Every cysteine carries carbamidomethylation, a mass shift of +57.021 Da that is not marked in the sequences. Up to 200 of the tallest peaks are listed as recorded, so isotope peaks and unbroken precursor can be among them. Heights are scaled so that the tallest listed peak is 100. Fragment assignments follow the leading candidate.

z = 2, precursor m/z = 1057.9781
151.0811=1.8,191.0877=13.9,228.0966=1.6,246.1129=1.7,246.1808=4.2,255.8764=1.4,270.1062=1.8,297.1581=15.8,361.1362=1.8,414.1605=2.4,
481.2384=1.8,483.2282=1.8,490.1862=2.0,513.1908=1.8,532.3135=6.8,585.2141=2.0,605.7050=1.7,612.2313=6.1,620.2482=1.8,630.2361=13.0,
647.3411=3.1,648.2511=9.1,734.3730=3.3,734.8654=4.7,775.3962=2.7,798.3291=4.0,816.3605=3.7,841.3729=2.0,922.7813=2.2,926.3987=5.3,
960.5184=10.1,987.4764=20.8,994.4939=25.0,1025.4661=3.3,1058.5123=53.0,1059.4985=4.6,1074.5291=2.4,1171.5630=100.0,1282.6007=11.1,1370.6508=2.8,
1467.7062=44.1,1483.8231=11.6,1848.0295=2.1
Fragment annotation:
- y2, 246.1808
- y6, 532.3135
- y7, 647.3411
- y8, 775.3962
- y10, 987.4764
- y11, 1074.5291
- y12, 1171.5630
- y14, 1370.6508
- y15, 1467.7062
- y15^2, 734.3730
- b5, 490.1862
- b7, 648.2511
- y13-17, 1282.6007
- b3-18, 270.1062
- b7-18, 630.2361
- b9-18, 798.3291
- b10-18, 926.3987
- int(PAQ), 297.1581
- int(TDSG), 361.1362
- int(PAQPS), 481.2384
Ranking:
* ADTDSGTPAQPSPDQDSGAAVK, probability 0.90
PTMs: none | Calculated monoisotopic mass: 2113.9400 Da | Error: +0.8 ppm | Intensity explained: 61% | Bond coverage: 10 of 21 | Organism: Streptomyces rimosus | Cleavage: one end was not made by the enzyme

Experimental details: Taxon: Streptomyces rimosus subsp. rimosus. Sample details: material: cells. Enzyme used for proteolysis: trypsin. The instrument in this experiment was Q Exactive HF. Peaks come from MaxQuant's processed lists, in which most multiply charged fragments are given as 1+.